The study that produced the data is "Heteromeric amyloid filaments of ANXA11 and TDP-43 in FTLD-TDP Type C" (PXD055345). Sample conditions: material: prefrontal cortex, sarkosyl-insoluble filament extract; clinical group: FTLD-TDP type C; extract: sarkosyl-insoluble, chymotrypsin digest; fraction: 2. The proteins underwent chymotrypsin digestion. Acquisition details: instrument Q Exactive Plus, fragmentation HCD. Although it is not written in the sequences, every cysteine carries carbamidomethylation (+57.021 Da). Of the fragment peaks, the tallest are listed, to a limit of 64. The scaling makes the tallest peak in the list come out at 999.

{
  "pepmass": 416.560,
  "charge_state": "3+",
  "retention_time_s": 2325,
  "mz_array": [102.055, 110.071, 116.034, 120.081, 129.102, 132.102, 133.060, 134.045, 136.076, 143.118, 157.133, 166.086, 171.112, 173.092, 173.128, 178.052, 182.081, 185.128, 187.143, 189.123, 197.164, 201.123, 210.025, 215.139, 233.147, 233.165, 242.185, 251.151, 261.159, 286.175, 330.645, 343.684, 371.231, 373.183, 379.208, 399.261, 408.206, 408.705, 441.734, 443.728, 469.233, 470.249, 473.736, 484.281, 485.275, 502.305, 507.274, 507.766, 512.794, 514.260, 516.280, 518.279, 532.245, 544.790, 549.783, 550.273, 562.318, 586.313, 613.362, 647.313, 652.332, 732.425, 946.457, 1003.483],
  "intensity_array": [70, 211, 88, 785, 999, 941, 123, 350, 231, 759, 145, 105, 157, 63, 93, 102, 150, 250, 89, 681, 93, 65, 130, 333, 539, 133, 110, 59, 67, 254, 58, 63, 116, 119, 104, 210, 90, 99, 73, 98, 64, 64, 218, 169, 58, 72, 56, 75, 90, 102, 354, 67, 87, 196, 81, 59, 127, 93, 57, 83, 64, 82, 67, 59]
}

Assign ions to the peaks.
102.055 Imm-E, 132.102 y(1)+, 171.112 y(2)-H2O+, 189.123 y(2)+, 242.185 b(2)+, 371.231 b(3)+, 473.736 b(8)++, 485.275 b(4)+, 549.783 b(10)-H2O++, 550.273 b(10)-NH3++, 613.362 b(5)+, 946.457 b(8)+

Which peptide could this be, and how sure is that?
KLENKM(+15.99)EGIGL
Probability: 99%

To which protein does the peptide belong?
PRA1 family protein 3 (ARL6IP5, O75915), residues 147 to 157.

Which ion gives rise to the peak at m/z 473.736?
That peak, m/z 473.736, is b(8)++: the first 8 residues (KLENKMEG), charge 2+.